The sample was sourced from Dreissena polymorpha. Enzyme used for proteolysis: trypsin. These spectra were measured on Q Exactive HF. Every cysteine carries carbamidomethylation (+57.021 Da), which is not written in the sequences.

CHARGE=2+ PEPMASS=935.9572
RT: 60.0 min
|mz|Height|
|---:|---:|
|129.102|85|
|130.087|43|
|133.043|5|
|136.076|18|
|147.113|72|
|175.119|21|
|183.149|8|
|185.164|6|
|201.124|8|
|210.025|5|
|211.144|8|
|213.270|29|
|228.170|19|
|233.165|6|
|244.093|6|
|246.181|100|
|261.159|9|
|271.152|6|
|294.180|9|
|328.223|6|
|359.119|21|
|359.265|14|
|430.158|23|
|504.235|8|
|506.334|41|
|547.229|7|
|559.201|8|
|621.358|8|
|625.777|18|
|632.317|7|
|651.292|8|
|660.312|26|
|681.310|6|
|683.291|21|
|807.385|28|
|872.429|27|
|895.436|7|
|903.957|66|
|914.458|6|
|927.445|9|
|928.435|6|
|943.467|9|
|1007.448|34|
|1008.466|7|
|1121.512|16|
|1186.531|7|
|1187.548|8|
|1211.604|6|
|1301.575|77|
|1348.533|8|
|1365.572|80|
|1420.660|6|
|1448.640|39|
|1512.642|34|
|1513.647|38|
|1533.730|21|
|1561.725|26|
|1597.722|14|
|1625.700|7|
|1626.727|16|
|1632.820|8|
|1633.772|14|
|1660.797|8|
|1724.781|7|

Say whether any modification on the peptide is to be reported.
Yes, modified as follows: oxidation on M4.

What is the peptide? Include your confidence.
NREM(ox)LFEANEDFIVK (firm, 99%)

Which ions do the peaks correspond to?
129.102 [y1-H2O] | 130.087 [y1-NH3] | 147.113 [y1] | 228.170 [y2-H2O] | 233.165 [int. LF-CO] | 244.093 [int. NE] | 246.181 [y2] | 261.159 [int. LF] | 271.152 [b2] | 359.119 [int. NED] | 359.265 [y3] | 430.158 [int. ANED] | 504.235 [b8²⁺] | 506.334 [y4] | 547.229 [b4] | 621.358 [y5] | 625.777 [b10²⁺] | 632.317 [a5] | 660.312 [b5] | 683.291 [b11²⁺] | 807.385 [b6] | 872.429 [b7-CH4SO] | 903.957 [parent-CH4SO²⁺] | 927.445 [parent-NH3²⁺] | 943.467 [b8-CH4SO] | 1121.512 [b9] | 1211.604 [y10] | 1301.575 [b11-CH4SO] | 1348.533 [b11-NH3] | 1365.572 [b11] | 1448.640 [b12-CH4SO] | 1512.642 [b12] | 1513.647 [b12 isotope] | 1561.725 [b13-CH4SO] | 1660.797 [b14-CH4SO] | 1724.781 [b14]